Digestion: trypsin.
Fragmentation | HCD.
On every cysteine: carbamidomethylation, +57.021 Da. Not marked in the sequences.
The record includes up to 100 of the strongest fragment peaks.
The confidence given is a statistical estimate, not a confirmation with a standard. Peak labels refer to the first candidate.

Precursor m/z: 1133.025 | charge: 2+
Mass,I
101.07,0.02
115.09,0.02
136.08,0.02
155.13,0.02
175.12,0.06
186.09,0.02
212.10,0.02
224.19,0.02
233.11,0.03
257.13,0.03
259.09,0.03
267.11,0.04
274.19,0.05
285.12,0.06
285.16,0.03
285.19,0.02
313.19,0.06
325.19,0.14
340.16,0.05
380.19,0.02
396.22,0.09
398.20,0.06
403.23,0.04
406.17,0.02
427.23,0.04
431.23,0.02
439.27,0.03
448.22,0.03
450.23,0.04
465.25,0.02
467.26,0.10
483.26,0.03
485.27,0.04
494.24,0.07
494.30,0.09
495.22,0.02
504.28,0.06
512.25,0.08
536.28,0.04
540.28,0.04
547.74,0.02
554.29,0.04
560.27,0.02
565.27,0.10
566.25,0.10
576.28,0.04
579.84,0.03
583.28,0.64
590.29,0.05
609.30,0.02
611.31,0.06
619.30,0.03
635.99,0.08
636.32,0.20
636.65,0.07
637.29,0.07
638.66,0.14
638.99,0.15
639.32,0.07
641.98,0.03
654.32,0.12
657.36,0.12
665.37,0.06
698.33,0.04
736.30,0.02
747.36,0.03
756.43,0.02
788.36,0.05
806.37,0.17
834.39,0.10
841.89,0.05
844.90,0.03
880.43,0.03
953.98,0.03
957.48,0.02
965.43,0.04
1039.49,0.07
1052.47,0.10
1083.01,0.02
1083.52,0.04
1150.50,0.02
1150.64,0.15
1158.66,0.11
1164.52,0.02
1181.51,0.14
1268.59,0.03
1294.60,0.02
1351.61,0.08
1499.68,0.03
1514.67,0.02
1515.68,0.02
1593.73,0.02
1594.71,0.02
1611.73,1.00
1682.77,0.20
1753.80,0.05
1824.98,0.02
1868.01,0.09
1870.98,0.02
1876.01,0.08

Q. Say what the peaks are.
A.
  175.12 y1 +R
  274.19 y2 +V
  403.23 y3 +E
  504.28 y4 +T
  619.30 y5 +D
  747.36 y6 +Q
  834.39 y7 +S
  965.43 y8 +M
  1052.47 y9 +S
  1181.51 y10 +E
  1294.60 y11 +I
  1351.61 y12 +G
  1514.67 y13 +Y
  1611.73 y14 +P
  806.37 y14++
  1682.77 y15 +A
  841.89 y15++
  1753.80 y16 +A
  1039.49 y19++ +PLN
  1083.01 y20++ +S
  285.12 b3 +[Carbamyl]-GSP
  398.20 b4 +L
  512.25 b5 +N
  583.28 b6 +A
  654.32 b7 +A
  1593.73 y14-H2O
  1594.71 y14-NH3
  267.11 b3-H2O
  380.19 b4-H2O
  494.24 b5-H2O
  495.22 b5-NH3
  565.27 b6-H2O
  566.25 b6-NH3
  636.32 b7-H2O
  637.29 b7-NH3
  257.13 a3
  186.09 internal NA
  325.19 internal PLN
  396.22 internal PLNA
  431.23 internal PYGI
  467.26 internal PLNAA
  560.27 internal PYGIE
  101.07 Imm-Q
  136.08 Imm-Y
  1083.52 y20++ isotope
  1515.68 y13 isotope

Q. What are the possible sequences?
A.
  [Carbamyl]-GSPLNAAPYGIESMSQDTEVR (confident)

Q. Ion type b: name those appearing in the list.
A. b3, b4, b5, b6 and b7.

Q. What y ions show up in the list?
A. y1, y2, y3, y4, y5, y6, y7, y8, y9, y10, y11, y12, y13, y14, y15, y16, y19 and y20.

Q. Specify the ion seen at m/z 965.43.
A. The ion y8 accounts for m/z 965.43: the last 8 residues (MSQDTEVR), charge 1+.

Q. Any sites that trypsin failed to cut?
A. No missed cleavages.